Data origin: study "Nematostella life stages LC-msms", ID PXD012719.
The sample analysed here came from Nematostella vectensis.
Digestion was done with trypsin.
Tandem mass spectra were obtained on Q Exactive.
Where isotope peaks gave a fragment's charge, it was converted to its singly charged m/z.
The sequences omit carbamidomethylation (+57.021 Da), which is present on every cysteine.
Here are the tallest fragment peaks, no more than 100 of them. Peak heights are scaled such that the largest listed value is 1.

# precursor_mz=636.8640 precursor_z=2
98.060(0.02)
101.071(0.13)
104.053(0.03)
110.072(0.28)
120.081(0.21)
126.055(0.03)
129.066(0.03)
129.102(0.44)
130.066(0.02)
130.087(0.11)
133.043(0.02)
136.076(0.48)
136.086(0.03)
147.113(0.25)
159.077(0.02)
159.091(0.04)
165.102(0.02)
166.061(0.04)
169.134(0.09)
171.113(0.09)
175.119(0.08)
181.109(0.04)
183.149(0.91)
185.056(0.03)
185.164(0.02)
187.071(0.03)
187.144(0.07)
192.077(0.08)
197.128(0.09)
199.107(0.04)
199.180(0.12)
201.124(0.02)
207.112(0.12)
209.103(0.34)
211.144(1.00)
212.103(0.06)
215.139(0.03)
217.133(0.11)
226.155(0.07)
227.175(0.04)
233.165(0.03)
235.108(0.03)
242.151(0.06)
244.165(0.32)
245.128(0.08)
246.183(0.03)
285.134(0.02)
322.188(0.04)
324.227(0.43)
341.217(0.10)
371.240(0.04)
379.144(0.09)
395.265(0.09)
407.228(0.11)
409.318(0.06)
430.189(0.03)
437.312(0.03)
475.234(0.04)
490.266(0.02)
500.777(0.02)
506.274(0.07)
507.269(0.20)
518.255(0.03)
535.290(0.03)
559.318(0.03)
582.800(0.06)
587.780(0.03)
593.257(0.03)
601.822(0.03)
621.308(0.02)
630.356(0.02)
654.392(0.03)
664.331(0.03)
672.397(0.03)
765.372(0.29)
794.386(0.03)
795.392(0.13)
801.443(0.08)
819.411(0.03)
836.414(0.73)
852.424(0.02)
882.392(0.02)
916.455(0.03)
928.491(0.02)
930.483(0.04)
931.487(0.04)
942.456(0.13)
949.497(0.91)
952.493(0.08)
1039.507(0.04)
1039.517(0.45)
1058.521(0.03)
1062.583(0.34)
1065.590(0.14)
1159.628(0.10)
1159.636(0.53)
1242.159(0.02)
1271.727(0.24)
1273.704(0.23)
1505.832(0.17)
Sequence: IPIIATEQYPK
Estimated probability: 0.99
Formula: C60H97N13O17
Mass error: +0.7 ppm
Neutral mass: 1271.713 Da
Residues whose order the peaks leave open: none
Fragment matches:
Imm-Q	101.071
y1-H2O	129.102
y1-NH3	130.087
Imm-Y	136.076
y1	147.113
a2	183.149
int II-CO	199.180
b2	211.144
y2-H2O	226.155
int II	227.175
y2	244.165
b3	324.227
int PIIA	395.265
y3	407.228
a4	409.318
int ATEQ	430.189
b4	437.312
y4-NH3	518.255
y4	535.290
y5	664.331
y6	765.372
y7	836.414
y8-H2O	931.487
y8	949.497
y9	1062.583
y10	1159.636